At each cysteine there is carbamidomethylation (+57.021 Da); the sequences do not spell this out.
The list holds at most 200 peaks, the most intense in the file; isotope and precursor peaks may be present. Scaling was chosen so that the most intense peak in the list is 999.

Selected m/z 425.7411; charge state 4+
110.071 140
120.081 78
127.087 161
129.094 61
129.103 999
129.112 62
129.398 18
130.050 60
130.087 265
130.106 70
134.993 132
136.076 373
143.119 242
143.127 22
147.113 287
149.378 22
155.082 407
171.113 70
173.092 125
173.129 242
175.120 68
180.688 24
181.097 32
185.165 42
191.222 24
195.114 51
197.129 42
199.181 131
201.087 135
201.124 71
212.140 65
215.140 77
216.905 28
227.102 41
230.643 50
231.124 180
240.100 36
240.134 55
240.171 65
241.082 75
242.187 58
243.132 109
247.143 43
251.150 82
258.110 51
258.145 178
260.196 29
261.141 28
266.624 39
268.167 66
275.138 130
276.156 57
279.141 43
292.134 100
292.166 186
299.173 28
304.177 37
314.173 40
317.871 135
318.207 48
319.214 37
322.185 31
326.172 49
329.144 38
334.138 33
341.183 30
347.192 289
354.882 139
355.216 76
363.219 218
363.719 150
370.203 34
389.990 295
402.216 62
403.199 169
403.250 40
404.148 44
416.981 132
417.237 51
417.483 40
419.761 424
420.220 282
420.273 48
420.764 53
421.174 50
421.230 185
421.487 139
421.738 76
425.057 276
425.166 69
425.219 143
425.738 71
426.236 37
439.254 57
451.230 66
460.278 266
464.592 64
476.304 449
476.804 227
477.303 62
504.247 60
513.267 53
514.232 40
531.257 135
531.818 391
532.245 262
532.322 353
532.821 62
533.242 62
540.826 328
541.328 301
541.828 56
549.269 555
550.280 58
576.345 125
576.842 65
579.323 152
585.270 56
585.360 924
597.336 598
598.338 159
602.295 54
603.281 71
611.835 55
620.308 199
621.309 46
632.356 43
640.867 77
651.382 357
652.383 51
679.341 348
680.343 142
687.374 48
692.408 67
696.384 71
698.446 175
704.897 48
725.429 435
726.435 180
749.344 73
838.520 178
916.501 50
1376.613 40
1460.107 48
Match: KYQEAELLKHLAEK [0.99]
Theoretical neutral mass: 1698.9305 Da
Share of listed intensity explained: 59%
Bond coverage: 12 of 13
Protein's organism: Homo sapiens
Order not fixed by the main ion series: K1-Y2
Ion assignments: y1 (147.113), y2 (276.156), y3 (347.192), y4 (460.278), y4 2+ (230.643), y5 (597.336), y5 2+ (299.173), y6 (725.429), y6 2+ (363.219), y7 (838.520), y7 2+ (419.761), y8 2+ (476.304), y8 3+ (317.871), y9 2+ (540.826), y10 2+ (576.345), y11 2+ (640.867), y12 2+ (704.897), b2 (292.166), b4 (549.269), b4 2+ (275.138), b5 (620.308), b6 (749.344), y1-H2O (129.103), y1-NH3 (130.087), y2-H2O (258.145), y5-H2O (579.323), y9-H2O 2+ (531.818), y11-NH3 2+ (632.356), y12-NH3 2+ (696.384), b3-H2O (402.216), b3-NH3 (403.199), b4-H2O (531.257), b4-NH3 (532.245), b4-NH3 2+ (266.624), b5-H2O (602.295), b5-NH3 (603.281), b10-H2O 2+ (611.835), precursor-NH3 4+ (421.487), precursor 4+ (425.738), int EA-CO (173.092), int EA (201.087), int EL-CO (215.140), int QE-H2O (240.100), int LK (242.187), int EL (243.132), int HL (251.150), int QE (258.110), int AEL (314.173), int QEA (329.144), int YQE (421.174), int HLAE (451.230), immonium H (110.071), immonium Y (136.076), y8 3+ 13C (318.207), y6 2+ 13C (363.719), precursor-NH3 4+ 13C (421.738), y8 2+ 13C (476.804), y8 2+ 13C2 (477.303), y9-H2O 2+ 13C (532.322), y9-H2O 2+ 13C2 (532.821), y9 2+ 13C (541.328), y9 2+ 13C2 (541.828), y10 2+ 13C (576.842), y5 13C (598.338), b5 13C (621.309), y6 13C (726.435)

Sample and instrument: The sample material stems from Homo sapiens. The sample was digested using trypsin. Fragment ions were generated by HCD.